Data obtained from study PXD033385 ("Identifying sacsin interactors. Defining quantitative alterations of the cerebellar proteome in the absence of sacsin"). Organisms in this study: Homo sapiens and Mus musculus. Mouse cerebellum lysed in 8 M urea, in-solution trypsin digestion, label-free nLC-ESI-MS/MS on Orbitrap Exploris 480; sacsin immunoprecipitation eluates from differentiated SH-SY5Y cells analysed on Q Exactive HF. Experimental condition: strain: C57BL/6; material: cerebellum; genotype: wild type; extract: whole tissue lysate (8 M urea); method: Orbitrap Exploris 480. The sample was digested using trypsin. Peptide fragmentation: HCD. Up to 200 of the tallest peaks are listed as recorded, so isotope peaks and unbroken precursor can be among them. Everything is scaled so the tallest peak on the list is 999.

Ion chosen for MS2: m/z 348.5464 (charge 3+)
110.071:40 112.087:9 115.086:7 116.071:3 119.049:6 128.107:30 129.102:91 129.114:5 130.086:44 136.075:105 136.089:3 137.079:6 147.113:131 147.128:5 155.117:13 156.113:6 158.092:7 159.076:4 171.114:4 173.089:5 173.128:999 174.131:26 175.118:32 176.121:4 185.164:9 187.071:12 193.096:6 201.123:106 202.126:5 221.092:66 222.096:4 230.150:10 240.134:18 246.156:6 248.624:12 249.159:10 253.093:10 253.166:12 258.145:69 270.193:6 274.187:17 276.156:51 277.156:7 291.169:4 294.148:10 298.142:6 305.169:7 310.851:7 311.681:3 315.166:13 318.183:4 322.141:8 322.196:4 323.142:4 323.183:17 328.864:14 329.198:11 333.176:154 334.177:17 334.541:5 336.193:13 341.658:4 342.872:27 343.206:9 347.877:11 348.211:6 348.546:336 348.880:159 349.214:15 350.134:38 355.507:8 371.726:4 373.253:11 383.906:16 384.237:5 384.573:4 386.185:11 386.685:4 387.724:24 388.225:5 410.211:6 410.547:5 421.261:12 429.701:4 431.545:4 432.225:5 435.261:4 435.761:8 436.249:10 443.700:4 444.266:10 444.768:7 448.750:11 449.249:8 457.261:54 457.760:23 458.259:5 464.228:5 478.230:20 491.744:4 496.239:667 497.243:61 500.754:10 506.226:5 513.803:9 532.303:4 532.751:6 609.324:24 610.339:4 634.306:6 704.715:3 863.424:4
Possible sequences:
#1 IRMNRVVR (90%)
Modifications: none | Calculated mass: 1042.6182 Da | Intensity explained: 24% | Cleavages seen: 7 of 7 | Neutral mass: 1042.617 Da
Peak assignments: imm. R-NH3 = 112.087, imm. R = 129.114, y1-NH3+ = 158.092, y1+ = 175.118, y1+ M+1 = 176.121, b3++ = 201.123, b2-NH3+ = 253.166, b4++ = 258.145, b2+ = 270.193, y2+ = 274.187, y7+++ = 310.851, b5++ = 336.193, precursor-NH3+++ = 342.872, precursor-NH3+++ M+1 = 343.206, precursor+++ = 348.546, precursor+++ M+1 = 348.880, precursor+++ M+2 = 349.214, y3+ = 373.253, y6++ = 387.724, y6++ M+1 = 388.225, b7++ = 435.261, y7-NH3++ = 457.261, y7-NH3++ M+1 = 457.760, y7-NH3++ M+2 = 458.259